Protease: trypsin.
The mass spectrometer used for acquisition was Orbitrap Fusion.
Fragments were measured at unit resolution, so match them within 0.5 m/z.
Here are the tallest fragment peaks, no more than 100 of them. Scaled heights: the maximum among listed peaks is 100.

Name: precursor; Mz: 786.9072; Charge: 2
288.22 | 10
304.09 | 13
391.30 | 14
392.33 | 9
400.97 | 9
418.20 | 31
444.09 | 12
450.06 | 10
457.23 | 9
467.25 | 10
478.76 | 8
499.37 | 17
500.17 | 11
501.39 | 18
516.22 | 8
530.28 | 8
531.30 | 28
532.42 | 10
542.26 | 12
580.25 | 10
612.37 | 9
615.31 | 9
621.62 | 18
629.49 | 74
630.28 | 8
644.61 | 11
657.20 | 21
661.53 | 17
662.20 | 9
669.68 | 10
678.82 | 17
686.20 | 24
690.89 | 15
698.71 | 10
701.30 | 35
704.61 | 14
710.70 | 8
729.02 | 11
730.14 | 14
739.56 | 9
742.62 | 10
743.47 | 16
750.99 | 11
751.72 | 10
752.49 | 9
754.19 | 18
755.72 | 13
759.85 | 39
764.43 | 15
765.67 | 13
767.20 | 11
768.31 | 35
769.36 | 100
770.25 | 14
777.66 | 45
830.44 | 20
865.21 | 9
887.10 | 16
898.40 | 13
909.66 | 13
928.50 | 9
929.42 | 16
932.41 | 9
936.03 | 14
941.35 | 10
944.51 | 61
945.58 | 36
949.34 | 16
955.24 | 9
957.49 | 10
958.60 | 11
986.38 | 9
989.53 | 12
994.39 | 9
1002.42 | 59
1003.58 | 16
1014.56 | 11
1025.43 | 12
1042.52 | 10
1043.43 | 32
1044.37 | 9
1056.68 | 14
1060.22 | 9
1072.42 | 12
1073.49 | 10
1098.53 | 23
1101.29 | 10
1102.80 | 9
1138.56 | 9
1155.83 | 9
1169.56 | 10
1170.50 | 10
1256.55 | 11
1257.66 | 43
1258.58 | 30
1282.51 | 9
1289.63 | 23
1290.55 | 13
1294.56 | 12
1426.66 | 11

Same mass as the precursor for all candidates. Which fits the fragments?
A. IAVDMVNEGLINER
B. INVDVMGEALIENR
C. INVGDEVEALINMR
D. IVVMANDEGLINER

IAVDMVNEGLINER, labeled A. b and y ion matches: 16 for A, 8 for B, 3 for C and 13 for D.

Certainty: secure
Peaks accounted for:
mz,ion
304.09,y2
418.20,y3
531.30,y4
701.30,y6
830.44,y7
944.51,y8
1043.43,y9
1289.63,y11
530.28,b5
629.49,b6
743.47,b7
929.42,b9
1042.52,b10
1138.56,b11-NH3
777.66,p-H2O++
532.42,y4 iso1
945.58,y8 iso1
1044.37,y9 iso1
1290.55,y11 iso1